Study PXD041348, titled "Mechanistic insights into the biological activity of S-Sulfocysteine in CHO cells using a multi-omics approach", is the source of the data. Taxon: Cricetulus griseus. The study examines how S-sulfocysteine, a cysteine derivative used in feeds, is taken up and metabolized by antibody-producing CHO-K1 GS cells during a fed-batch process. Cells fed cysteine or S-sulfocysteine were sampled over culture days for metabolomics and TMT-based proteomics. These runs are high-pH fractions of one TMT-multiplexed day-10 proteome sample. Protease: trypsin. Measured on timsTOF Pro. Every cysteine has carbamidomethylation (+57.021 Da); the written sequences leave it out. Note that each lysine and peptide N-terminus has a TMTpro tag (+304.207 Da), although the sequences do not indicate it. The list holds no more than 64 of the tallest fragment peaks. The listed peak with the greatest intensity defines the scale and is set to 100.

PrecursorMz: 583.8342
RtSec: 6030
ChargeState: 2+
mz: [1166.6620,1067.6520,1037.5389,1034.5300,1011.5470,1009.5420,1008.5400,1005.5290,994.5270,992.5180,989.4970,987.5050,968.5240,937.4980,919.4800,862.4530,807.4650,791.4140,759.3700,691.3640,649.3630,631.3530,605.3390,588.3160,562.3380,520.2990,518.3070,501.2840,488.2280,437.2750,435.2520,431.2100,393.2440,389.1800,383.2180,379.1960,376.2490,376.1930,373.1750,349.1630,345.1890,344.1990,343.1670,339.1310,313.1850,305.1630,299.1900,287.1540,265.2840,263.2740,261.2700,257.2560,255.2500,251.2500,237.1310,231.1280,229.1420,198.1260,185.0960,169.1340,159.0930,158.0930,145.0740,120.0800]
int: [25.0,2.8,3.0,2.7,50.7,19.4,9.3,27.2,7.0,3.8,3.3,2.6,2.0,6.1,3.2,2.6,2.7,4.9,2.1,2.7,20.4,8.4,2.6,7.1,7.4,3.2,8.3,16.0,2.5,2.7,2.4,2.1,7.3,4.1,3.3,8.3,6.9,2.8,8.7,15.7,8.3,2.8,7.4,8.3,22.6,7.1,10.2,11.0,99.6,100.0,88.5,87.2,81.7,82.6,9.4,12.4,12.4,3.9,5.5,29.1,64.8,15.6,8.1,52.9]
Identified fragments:
518.3070	y4
605.3390	y5 +S
791.4140	y6 +W
376.2490	b1 +A
562.3380	b2 +W
649.3630	b3 +S
158.0930	y1-NH3
305.1630	y2-NH3
501.2840	y4-NH3
588.3160	y5-NH3
631.3530	b3-H2O
1166.6620	precursor
120.0800	imm. F
159.0930	imm. W
Ranking:
1) AWSPVFR | good
Mods: only the fixed ones
Intensity explained: 21%
Backbone bonds with an ion: 3 of 6
Order not fixed by the main ion series: P4-R7